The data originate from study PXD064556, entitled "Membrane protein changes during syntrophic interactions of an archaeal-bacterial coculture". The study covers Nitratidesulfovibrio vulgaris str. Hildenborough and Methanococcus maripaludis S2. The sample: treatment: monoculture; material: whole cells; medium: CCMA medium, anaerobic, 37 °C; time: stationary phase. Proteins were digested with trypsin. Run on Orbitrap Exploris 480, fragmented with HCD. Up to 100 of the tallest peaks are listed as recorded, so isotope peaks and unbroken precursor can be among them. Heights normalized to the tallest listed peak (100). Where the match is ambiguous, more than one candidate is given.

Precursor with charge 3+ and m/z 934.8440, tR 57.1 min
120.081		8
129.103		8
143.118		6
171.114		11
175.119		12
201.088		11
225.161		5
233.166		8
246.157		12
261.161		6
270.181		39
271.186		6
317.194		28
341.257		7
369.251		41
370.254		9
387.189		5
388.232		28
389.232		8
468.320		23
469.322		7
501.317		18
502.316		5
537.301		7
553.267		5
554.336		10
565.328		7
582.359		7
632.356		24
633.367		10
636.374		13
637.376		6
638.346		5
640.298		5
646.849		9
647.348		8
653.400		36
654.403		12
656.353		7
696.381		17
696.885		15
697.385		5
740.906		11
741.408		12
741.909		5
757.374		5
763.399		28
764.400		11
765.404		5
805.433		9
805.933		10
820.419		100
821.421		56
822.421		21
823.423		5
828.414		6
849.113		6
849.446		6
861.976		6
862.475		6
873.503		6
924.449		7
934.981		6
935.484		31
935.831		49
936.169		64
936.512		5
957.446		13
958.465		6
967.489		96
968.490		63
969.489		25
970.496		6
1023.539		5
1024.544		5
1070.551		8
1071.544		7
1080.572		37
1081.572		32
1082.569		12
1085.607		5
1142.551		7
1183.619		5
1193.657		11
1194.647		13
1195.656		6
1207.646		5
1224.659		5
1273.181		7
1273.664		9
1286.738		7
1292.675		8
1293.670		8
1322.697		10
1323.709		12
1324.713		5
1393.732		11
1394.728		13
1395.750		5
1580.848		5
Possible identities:
#1 GIVVVNAPDASSISVAELLFGMMLAAAR | firm, 99%
Formula: C124H208N32O37S2; Monoisotopic mass: 2801.4820 Da; Precursor mass error: +10.1 ppm; Matched intensity: 65%; Bond coverage: 19 of 27; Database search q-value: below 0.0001; From protein: D-3-phosphoglycerate dehydrogenase (serA, Q6LWW6); Residues: 86-113; Taxon: Methanococcus maripaludis; Neutral mass: 2801.510 Da; Residues whose order the peaks leave open: G1-I2, P8-V15
Ion assignments: 120.081 imm(F), 143.118 a2, 171.114 b2, 175.119 y1, 201.088 internal AE, 233.166 internal LF-CO, 246.157 y2, 261.161 internal LF, 270.181 b3, 271.186 b3 isotope, 317.194 y3, 341.257 a4, 369.251 b4, 370.254 b4 isotope, 387.189 internal SVAE, 388.232 y4, 389.232 y4 isotope, 468.320 b5, 469.322 b5 isotope, 501.317 y5, 502.316 y5 isotope, 582.359 b6, 632.356 y6, 636.374 b7-NH3, 637.376 b7-NH3 isotope, 653.400 b7, 654.403 b7 isotope, 763.399 y7, 764.400 y7 isotope, 765.404 y7 2nd isotope, 820.419 y8, 821.421 y8 isotope, 822.421 y8 2nd isotope, 823.423 y8 3rd isotope, 967.489 y9, 968.490 y9 isotope, 969.489 y9 2nd isotope, 970.496 y9 3rd isotope, 1080.572 y10, 1081.572 y10 isotope, 1082.569 y10 2nd isotope, 1193.657 y11, 1322.697 y12, 1323.709 y12 isotope, 1324.713 y12 2nd isotope, 1393.732 y13, 1394.728 y13 isotope